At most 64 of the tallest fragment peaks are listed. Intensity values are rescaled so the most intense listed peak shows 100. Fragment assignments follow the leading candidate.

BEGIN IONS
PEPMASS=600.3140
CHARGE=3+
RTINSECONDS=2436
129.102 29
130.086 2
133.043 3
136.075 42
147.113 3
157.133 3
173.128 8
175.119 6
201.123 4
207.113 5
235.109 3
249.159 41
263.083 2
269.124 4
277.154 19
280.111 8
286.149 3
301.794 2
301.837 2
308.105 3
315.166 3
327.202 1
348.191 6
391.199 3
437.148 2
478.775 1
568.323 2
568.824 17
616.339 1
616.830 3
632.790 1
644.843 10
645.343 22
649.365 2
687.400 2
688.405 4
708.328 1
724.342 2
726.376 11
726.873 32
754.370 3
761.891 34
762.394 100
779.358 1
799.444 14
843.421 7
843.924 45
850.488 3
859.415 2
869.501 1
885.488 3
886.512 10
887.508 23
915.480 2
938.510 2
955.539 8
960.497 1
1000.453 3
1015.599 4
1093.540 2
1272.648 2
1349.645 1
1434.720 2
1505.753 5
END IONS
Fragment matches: 175.119 = y1 +R | 799.444 = y7 | 955.539 = y8 +R | 616.339 = y10 2+ +FE | 644.843 = y11 2+ +G | 726.376 = y12 2+ +Y | 761.891 = y13 2+ +A | 843.421 = y14 2+ +Y | 277.154 = b2 +IY | 348.191 = b3 +A | 286.149 = y2-NH3 | 938.510 = y8-NH3 | 1434.720 = y12-NH3 | 1505.753 = y13-NH3 | 249.159 = a2 | 136.075 = imm(Y)
First choice: IYAYGFERPSAIQQR [99%]
Mods: none; Chemical formula: C82H123N23O23; Calculated monoisotopic mass: 1797.9162 Da; Mass error: +2.2 ppm; Backbone bonds with an ion: 8 of 14; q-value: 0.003; Protein: ATP-dependent RNA helicase eIF4A (SMACR_00367, A0A8S8ZRD4); Protein positions: 39-53; Species: Sordaria macrospora; Observed mass: 1797.920 Da; Peptide ends: one end was not made by the enzyme; Stretches of unproven order: F6-E7, P9-Q14

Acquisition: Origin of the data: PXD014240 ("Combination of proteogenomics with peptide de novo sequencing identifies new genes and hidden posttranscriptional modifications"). The sample under study is from Sordaria macrospora. Sample details: strain: R19027 (wild type); genotype: wild type; genome: PRJNA391581; material: mycelium; time: 7 days; medium: BMM liquid medium; method: trypsin digestion, pH 8. Digestion: trypsin.